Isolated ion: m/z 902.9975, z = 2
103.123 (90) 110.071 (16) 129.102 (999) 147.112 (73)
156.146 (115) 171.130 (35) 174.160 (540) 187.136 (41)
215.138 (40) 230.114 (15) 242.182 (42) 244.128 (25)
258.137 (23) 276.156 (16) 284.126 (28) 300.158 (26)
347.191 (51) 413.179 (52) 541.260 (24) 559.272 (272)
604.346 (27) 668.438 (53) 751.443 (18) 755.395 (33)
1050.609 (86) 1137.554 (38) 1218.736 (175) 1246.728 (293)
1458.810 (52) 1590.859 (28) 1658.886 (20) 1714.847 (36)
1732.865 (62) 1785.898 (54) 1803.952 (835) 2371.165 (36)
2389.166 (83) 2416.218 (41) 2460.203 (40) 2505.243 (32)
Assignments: y1 147.112, y2 276.156, y3 347.191, y5 559.272, y7 755.395, y11 1137.554, y15 1590.859, b2 215.138, b6 668.438, b10 1050.609, b12 1246.728, b14 1458.810, b16 1658.886, y1-H2O 129.102, y5-H2O 541.260, a12 1218.736, PDA internal 284.126
Peptide call: TLLAIRPGNNPVPDAEK
Confidence: strong, 90%
PTMs: none
Matched intensity: 50%
Bonds covered: 7 of 16
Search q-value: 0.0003

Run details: Proteins were proteolysed with trypsin.